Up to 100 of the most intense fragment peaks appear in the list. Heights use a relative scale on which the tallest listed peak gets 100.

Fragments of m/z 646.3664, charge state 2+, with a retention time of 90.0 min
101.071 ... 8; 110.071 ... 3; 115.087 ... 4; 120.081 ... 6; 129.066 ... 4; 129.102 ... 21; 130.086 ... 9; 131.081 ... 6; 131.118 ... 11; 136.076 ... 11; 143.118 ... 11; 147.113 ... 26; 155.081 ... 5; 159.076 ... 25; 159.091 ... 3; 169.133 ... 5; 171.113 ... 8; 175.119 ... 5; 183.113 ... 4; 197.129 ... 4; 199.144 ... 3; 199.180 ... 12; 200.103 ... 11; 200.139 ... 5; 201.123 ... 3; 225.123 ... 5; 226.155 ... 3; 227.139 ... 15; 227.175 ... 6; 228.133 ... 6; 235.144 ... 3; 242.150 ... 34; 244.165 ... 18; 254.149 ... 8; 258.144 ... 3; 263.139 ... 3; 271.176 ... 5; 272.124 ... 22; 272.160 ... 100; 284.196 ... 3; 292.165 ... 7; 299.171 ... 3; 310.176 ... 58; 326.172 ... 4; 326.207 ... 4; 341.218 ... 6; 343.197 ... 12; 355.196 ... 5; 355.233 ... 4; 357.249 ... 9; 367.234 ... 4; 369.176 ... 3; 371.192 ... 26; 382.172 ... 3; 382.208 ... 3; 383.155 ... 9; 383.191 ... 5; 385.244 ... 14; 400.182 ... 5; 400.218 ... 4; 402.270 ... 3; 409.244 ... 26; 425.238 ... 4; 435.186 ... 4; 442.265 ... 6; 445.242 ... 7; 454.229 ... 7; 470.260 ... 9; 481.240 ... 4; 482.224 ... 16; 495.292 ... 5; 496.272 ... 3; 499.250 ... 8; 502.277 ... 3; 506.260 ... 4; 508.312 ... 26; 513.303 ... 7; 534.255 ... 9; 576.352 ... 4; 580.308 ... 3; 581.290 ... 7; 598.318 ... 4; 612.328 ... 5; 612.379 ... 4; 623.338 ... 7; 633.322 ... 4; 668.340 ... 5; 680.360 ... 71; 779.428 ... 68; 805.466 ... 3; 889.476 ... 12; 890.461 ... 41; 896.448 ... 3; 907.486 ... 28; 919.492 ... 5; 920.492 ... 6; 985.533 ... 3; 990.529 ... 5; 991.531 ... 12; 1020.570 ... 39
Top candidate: TGILQVGDVVYK (very strong)
Molecular formula: C59H98N14O18 | Matched intensity: 73% | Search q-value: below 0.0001 | Protein: MOSC domain-containing protein (marc1, A0A8C4NRI8) | Location: 316-327 | Residues the ladder does not order: T1-G2
What each peak is:
mz,ion
101.071,imm(Q)
129.102,y1-H2O
130.086,y1-NH3
131.081,a2
136.076,imm(Y)
143.118,internal GI-CO
147.113,y1
159.076,b2
171.113,internal GI
199.144,internal VV
199.180,internal IL-CO
200.139,internal QV-CO
227.175,internal IL
228.133,internal QV
235.144,internal VY-CO
242.150,internal LQ
244.165,a3
254.149,b3-H2O
263.139,internal VY
272.124,internal VGD
272.160,b3
284.196,internal GIL
292.165,y2-H2O
310.176,y2
341.218,internal LQV
355.233,internal ILQ
357.249,a4
367.234,b4-H2O
371.192,internal VGDV
385.244,b4
400.182,internal QVGD
409.244,y3
445.242,y8-H2O^2
495.292,b5-H2O
496.272,b5-NH3
502.277,y9-NH3^2
508.312,y4
513.303,b5
623.338,y5
680.360,y6
779.428,y7
889.476,y8-H2O
890.461,y8-NH3
907.486,y8
1020.570,y9

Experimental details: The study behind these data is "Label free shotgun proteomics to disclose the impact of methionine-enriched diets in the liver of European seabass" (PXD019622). The sample under study is from Dicentrarchus labrax. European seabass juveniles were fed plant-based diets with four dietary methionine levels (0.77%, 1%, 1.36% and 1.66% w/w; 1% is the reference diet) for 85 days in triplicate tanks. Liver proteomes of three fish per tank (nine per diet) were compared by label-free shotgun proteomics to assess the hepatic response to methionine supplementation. Recorded for this sample: material: liver; time: 85 days of feeding. The sample was digested using trypsin. Instrument | Q Exactive.